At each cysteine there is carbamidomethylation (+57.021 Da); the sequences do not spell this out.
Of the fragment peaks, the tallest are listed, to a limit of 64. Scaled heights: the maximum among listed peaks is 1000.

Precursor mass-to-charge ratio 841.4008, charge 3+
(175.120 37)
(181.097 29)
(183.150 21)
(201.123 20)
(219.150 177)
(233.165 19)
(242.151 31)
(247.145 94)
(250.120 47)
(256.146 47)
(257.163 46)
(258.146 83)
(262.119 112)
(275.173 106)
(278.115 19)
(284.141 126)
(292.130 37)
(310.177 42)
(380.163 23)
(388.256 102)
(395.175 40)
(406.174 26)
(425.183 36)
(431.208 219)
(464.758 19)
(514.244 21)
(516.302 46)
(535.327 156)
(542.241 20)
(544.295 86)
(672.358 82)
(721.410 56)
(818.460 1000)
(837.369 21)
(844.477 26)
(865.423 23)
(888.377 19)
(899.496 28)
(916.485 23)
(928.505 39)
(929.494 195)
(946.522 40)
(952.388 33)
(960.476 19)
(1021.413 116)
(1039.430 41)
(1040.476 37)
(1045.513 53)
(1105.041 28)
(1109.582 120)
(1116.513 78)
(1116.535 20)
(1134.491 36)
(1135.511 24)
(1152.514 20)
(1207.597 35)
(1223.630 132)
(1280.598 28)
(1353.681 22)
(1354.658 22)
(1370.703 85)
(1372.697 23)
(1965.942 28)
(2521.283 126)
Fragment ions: 275.17 = y2; 388.26 = y3; 535.33 = y4; 721.41 = y5; 818.46 = y6; 946.52 = y7; 1109.58 = y8; 1223.63 = y9; 1370.70 = y10; 247.15 = b2; 837.37 = b8; 952.39 = b9; 1039.43 = b10; 1152.51 = b11; 257.16 = y2-H2O; 258.15 = y2-NH3; 929.49 = y7-NH3; 1353.68 = y10-NH3; 1021.41 = b10-H2O; 1134.49 = b11-H2O; 219.15 = a2; 201.12 = int. SI; 242.15 = int. IQ; 250.12 = int. NY-CO; 256.15 = int. PW-CO; 262.12 = int. FN; 278.12 = int. NY; 284.14 = int. PW; 292.13 = int. YQ; 406.17 = int. NYQ; 425.18 = int. FNY; 431.21 = int. PWF; 544.30 = int. PWFI; 672.36 = int. PWFIQ
Assignment: VFSSTEDADSIFNYQPWFIQK
Confidence: 99%
Next best: none in contention
Mods: none
Formula: C118H164N26O36
Calculated monoisotopic mass: 2521.1802 Da
Share of listed intensity explained: 78%
Protein match: Ribosome maturation factor RimM (rimM, A0AB37VDS9)
Precursor neutral mass: 2521.181 Da
Stretches of unproven order: V1-F2, S3-A8, Q20-K21

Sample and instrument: Source organism: Enterobacter cloacae. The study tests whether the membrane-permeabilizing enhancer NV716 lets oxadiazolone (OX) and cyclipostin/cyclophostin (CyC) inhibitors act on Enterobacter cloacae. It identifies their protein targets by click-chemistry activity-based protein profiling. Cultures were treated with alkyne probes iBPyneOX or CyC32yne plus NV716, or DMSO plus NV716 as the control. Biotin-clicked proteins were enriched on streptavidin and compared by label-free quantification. Recorded for this sample: strain: ATCC 23355; material: cell lysate; extract: streptavidin enrichment of click-labelled proteins. Digestion protease: trypsin. MS instrument: Q Exactive Plus. Peaks come from MaxQuant's processed lists, in which most multiply charged fragments are given as 1+.